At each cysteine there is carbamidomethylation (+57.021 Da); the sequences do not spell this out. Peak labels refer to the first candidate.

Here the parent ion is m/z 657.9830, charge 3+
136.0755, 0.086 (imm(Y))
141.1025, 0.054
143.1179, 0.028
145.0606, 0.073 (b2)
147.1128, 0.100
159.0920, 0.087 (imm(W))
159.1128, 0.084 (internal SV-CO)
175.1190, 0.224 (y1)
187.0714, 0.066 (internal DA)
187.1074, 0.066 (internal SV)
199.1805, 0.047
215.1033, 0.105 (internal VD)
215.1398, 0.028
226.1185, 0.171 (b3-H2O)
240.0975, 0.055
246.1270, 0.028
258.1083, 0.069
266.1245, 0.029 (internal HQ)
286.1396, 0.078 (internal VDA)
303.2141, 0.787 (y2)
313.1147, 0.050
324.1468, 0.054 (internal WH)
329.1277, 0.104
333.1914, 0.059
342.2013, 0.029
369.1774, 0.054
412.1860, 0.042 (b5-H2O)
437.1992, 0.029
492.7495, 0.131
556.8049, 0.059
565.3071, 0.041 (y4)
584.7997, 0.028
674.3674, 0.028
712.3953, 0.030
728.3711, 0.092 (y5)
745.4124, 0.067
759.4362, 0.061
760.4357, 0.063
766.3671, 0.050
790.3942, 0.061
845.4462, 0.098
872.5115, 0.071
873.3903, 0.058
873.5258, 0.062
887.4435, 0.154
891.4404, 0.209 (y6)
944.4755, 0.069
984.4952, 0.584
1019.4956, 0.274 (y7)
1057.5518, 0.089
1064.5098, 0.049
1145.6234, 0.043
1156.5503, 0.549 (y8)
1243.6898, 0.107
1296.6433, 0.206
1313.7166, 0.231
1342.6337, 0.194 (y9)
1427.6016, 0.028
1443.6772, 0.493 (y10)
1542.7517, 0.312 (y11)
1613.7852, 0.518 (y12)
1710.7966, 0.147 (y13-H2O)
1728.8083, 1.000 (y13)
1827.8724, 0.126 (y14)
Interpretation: GSVDAVTWHQYYFDKR
Confidence: 0.99
Theoretical neutral mass: 1970.9275 Da | Matched intensity: 65% | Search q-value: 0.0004 | From protein: Heparanase (NEMVEDRAFT_v1g242049, A7S0R9) | Residues: 234-249 | Taxon: Nematostella vectensis | Measured neutral mass: 1970.927 Da | Residues the ladder does not order: G1-S2, F13-D14

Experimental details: Material from Nematostella vectensis was analysed. Proteolytic enzyme: trypsin. The instrument used was Q Exactive. The peak lists were processed by MaxQuant, which moves fragments of known charge to their 1+ m/z.